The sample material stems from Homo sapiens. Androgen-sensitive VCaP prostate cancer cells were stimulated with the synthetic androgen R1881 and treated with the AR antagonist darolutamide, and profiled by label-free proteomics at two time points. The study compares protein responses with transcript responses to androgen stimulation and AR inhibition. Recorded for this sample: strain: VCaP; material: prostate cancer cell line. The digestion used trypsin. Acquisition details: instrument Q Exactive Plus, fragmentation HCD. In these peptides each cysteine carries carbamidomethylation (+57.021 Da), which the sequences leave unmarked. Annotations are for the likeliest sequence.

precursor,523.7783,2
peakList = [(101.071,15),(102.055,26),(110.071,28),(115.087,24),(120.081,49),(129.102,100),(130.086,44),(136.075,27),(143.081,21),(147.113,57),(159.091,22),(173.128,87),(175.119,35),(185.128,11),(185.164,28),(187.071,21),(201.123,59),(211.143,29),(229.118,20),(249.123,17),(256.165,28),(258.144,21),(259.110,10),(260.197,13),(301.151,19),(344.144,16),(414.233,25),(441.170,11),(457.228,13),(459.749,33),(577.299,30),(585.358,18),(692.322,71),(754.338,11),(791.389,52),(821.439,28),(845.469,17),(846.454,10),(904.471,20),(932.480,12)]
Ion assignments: y1+ +K at 147.113 | y3+ +D(-h2o)G at 301.151 | y4+ +L at 414.233 | y5+ +Y at 577.299 | y6+ +D at 692.322 | y7+ +V at 791.389 | y8+ +L at 904.471 | b2+ +AA at 143.081 | b3+ +L at 256.165 | y1-H2O+ at 129.102 | y1-NH3+ at 130.086 | a2+ at 115.087 | imm Y at 136.075
Proposed peptide: AALVDYLD(-h2o)GK, 85%
Modifications: dehydration on D8
Precursor error: -2.3 ppm
Explained intensity: 44%
Bonds covered: 7 of 9
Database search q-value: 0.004
Source protein: Superkiller complex protein 3 (SKIC3, Q6PGP7)
Location: 682-691
Observed mass: 1045.542 Da